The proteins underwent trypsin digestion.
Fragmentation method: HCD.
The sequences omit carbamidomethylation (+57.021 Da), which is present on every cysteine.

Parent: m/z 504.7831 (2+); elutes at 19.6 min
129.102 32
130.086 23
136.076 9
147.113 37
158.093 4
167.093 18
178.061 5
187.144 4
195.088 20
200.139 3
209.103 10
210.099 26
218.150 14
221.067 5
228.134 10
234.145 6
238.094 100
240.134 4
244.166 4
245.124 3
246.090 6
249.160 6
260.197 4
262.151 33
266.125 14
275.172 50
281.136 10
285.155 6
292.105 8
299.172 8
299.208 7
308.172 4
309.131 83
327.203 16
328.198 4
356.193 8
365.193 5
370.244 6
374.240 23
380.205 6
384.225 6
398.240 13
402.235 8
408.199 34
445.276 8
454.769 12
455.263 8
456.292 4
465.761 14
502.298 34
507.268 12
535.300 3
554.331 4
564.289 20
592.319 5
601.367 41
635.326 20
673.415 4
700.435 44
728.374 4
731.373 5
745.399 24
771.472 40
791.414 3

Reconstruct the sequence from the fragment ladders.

The precursor m/z of 504.7831 at charge 2+ translates to a neutral mass of 1007.552 Da.

y series, read from the C-terminus, starting from water plus a proton (19.018):
y1 147.113: +128.095 = K
y2 218.150: +71.037 = A
y3 275.172: +57.022 = G
y4 374.240: +99.068 = V
y5 445.276: +71.036 = A
y6 502.298: +57.022 = G
y7 601.367: +99.069 = V
y8 700.435: +99.068 = V
y9 771.472: +71.037 = A
MH+ - last y ion: 237.09 = residues left unassigned

The b ions, taken from the N-terminus, build up from a proton (1.007):
b ion 238.094: +237.087 = residues left unassigned
b ion 309.131: +71.037 = A
b ion 408.199: +99.068 = V
b ion 507.268: +99.069 = V
b ion 564.289: +57.021 = G
b ion 635.326: +71.037 = A
b ion 791.414: +156.088 = perhaps R, or G + V (order unknown)
End of the b ladder to MH+ - H2O: 199.13 = perhaps A + K (order unknown)

From these steps alone: (237.087 Da)AVVGAVGAK.

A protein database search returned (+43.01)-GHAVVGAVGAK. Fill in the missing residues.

(+43.01)-GH weighs 237.086, for the gap of 237.087.
Its calculated mass is 1007.551 Da, and the precursor gives 1007.552.

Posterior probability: 99%
Explained peaks: 238.094 -> b2; 309.131 -> b3; 275.172 -> y3; 700.435 -> y8; 601.367 -> y7; 771.472 -> y9; 147.113 -> y1; 408.199 -> b4; 502.298 -> y6; 129.102 -> y1-H2O; 210.099 -> a2; 374.240 -> y4; 130.086 -> y1-NH3; 564.289 -> b6; 635.326 -> b7; 327.203 -> internal AVVG; 218.150 -> y2; 454.769 -> y10 2+; 507.268 -> b5; 281.136 -> a3; 209.103 -> internal HA; 228.134 -> internal VGA; 445.276 -> y5; 299.172 -> internal AVGA; 380.205 -> a4; 285.155 -> internal GAVG; 308.172 -> internal HAV; 200.139 -> y2-H2O; 791.414 -> b9